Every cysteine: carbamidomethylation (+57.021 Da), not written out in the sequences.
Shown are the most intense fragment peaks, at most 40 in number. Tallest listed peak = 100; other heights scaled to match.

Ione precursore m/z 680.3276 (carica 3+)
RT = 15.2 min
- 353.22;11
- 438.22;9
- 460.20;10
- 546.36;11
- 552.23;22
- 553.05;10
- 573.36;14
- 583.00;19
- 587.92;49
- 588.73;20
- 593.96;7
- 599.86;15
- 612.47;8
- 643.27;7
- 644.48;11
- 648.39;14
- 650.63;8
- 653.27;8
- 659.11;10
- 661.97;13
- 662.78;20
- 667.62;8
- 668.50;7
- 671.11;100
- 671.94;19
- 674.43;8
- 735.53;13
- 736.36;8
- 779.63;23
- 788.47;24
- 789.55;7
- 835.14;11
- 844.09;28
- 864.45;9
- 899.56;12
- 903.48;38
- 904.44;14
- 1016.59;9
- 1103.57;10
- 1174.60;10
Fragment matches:
735.53 y7
864.45 y8 +E
546.36 y10++ +KV
671.11 y12++ +HI
779.63 y14++ +SE
844.09 y15++ +E
353.22 b3 +[-17.0265]-QIQ
587.92 b10++
653.27 b11++ +E
903.48 b16++
593.96 y11-H2O++
552.23 b5-NH3
835.14 y15-H2O++ or b7
674.43 precursor-H2O+++
553.05 b5-NH3 iso1
736.36 y7 iso1
Leading candidate: [-17.0265]-QIQESEHIKVENSENGSK (90%)
Formula: C84H135N25O34
Theoretical neutral mass: 2037.9603 Da
Bond coverage: 7 of 17
Order taken from the database: Q1-Q3, S5-E6, H7-I8, K9-V10, N12-G16, S17-K18

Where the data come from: organism=Equus caballus. Proteolytic enzyme: trypsin. The instrument in this experiment was Orbitrap Fusion. Fragment m/z values are accurate only to about 0.5.